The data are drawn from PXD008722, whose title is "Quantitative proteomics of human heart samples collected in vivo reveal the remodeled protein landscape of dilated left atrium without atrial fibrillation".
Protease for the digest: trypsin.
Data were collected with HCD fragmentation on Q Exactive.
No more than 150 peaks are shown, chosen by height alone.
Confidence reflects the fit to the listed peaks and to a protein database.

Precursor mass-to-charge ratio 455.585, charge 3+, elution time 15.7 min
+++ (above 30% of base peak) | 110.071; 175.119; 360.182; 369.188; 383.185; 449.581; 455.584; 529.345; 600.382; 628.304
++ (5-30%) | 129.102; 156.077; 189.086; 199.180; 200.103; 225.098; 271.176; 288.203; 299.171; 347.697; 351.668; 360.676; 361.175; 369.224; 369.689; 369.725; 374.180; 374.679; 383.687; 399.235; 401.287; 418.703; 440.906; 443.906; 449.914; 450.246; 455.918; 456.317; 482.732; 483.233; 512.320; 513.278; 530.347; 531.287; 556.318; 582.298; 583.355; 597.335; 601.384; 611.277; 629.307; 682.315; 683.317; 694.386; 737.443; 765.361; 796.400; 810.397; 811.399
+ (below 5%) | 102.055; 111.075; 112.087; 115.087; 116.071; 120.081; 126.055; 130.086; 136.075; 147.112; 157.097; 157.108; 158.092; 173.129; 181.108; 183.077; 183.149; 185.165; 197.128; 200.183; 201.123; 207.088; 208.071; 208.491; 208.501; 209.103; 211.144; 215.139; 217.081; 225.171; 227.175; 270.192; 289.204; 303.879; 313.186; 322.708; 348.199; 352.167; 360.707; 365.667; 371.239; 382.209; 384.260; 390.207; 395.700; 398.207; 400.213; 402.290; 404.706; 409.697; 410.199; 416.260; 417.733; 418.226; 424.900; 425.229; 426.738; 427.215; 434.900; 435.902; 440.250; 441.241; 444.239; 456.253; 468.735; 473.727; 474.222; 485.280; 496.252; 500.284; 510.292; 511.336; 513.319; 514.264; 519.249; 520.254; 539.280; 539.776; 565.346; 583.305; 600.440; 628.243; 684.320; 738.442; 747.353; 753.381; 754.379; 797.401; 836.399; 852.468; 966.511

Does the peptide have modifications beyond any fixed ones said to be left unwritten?
Yes: deamidation on N5.

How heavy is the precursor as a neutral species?
The neutral mass is 1363.733 Da, from (m/z − 1.00728) × 3.

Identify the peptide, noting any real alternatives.
RLENN(deam)HAQLLR (near certain, 99%)

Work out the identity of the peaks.
imm E: 102.055
imm H: 110.071
imm H iso1: 111.075
imm R-NH3: 112.087
y(1)-H2O: 157.108
y(1)-NH3: 158.092
y(1): 175.119
HA-CO internal: 181.108
LL-CO internal: 199.180
AQ internal: 200.103
LL-CO internal iso1: 200.183
HA internal: 209.103
LL internal: 227.175
b(2): 270.192
y(2)-NH3: 271.176
y(2): 288.203
y(2) iso1: 289.204
AQL internal: 313.186
y(6)-NH3^2: 360.707
y(6)^2: 369.224
y(6)^2 iso1: 369.725
a(3): 371.239
b(6)-H2O^2: 374.180
b(6)-H2O^2 iso1: 374.679
b(3)-NH3: 382.209
b(6)^2: 383.185
b(6)^2 iso1: 383.687
y(3)-NH3: 384.260
b(3): 399.235
y(3): 401.287
y(3) iso1: 402.290
b(7)-H2O^2: 409.697
b(7)-H2O^2 iso1: 410.199
y(7)-NH3^2: 418.226
b(7)^2: 418.703
y(7)^2: 426.738
p-H2O^3: 449.581
p-H2O^3 iso1: 449.914
HAQL internal: 450.246
p^3: 455.584
p^3 iso1: 455.918
p^3 iso2: 456.253
b(8)-H2O^2: 473.727
b(8)-NH3^2: 474.222
b(8)^2: 482.732
b(8)^2 iso1: 483.233
a(4): 485.280
b(4)-NH3: 496.252
y(4)-H2O: 511.336
y(4)-NH3: 512.320
b(4): 513.278
y(4)-NH3 iso1: 513.319
y(4): 529.345
y(4) iso1: 530.347
b(9)^2: 539.280
b(9)^2 iso1: 539.776
y(5)-NH3: 583.355
y(5): 600.382
y(5) iso1: 601.384
b(5)-NH3: 611.277
b(5): 628.304
b(5) iso1: 629.307
y(6): 737.443
y(6) iso1: 738.442
b(6)-H2O: 747.353
b(6): 765.361
b(7): 836.399
y(7): 852.468
y(8): 966.511

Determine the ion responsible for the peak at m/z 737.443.
m/z 737.443 is labelled y(6), which refers to the last 6 residues (HAQLLR), charge 1+.

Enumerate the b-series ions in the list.
b2, b3, b4, b5, b6, b7, b8 and b9.

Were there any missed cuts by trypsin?
1, C-terminal to R1.